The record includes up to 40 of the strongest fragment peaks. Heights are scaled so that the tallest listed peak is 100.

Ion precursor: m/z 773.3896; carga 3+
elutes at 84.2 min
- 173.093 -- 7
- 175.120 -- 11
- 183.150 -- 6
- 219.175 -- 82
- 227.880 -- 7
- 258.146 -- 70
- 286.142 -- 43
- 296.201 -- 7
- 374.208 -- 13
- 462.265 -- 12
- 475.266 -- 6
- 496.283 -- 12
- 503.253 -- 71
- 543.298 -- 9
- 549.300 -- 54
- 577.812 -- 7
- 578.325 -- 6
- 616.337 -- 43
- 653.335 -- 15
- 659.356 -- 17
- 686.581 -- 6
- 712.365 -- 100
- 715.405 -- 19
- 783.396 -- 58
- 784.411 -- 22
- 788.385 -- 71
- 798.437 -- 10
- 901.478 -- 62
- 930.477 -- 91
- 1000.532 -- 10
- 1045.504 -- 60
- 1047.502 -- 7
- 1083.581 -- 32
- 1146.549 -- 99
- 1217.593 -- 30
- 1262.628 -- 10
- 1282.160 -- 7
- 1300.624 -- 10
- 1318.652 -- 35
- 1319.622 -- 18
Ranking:
#1 [+57.0215]-VEPLYELVTATDFAYSSTVR (60%)
#2 VE[+57.0215]PLYELVTATDFAYSSTVR (10%)
#3 other (30%)
The peaks do not settle the modification site.
Precursor neutral mass: 2317.147 Da
Peaks accounted for under the best match: {"173.093": "TA internal", "175.120": "y1", "258.146": "a2", "286.142": "b2", "374.208": "PLY internal", "462.265": "y4", "496.283": "b4", "503.253": "EPLY internal", "549.300": "y5", "616.337": "PLYEL internal", "659.356": "b5", "712.365": "y6", "715.405": "PLYELV internal", "783.396": "y7", "788.385": "b6", "901.478": "b7", "930.477": "y8", "1000.532": "b8", "1045.504": "y9", "1083.581": "b9-H2O", "1146.549": "y10", "1217.593": "y11", "1300.624": "y12-H2O", "1318.652": "y12"}

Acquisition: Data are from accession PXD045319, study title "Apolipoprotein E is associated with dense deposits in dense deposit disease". The analysed material came from Homo sapiens. Recorded for this sample: material: laser-microdissected glomeruli (FFPE kidney biopsy); clinical group: dense deposit disease. Enzyme: trypsin.